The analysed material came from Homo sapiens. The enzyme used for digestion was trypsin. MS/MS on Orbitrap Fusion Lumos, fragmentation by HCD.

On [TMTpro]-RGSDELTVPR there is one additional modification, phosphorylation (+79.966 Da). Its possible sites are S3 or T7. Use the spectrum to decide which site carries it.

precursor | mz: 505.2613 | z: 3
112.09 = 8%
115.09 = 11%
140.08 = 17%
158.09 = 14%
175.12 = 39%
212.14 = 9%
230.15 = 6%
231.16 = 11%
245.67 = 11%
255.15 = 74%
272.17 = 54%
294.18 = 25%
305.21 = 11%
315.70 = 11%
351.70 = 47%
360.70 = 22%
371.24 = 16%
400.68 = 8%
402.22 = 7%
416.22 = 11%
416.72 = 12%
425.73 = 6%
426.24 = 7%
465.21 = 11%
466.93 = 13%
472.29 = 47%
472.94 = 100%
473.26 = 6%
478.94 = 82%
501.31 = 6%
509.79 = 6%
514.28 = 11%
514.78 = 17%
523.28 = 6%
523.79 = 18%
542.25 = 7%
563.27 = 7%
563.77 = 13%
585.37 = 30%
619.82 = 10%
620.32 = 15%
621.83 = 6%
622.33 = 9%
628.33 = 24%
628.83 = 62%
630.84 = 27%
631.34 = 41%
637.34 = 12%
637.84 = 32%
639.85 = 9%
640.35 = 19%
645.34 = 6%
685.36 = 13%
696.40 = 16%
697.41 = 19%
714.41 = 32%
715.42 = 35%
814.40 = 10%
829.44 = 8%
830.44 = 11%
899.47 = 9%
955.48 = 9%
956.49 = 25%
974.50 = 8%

It sits on S3: [TMTpro]-RGS[Phospho]DELTVPR. Putting the modification on S3 matches y4 at 472.29, y5 at 585.37 and y6 at 714.41; putting it on T7 does not.

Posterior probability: 0.99
Explained peaks:
- imm. R-NH3, 112.09
- y1-NH3, 158.09
- y1, 175.12
- b1++, 231.16
- y2-NH3, 255.15
- y2, 272.17
- b3-H3PO4++, 294.18
- cleaved tag, 305.21
- b4-H3PO4++, 351.70
- y3, 371.24
- b4++, 400.68
- b5-H3PO4++, 416.22
- b5-H3PO4++ 13C, 416.72
- b5++, 465.21
- y4, 472.29
- b2-NH3, 501.31
- b7-H3PO4++, 523.28
- b7-H2O++, 563.27
- y5, 585.37
- y6-H2O, 696.40
- y6, 714.41
- y7, 829.44
- y9-H3PO4, 955.48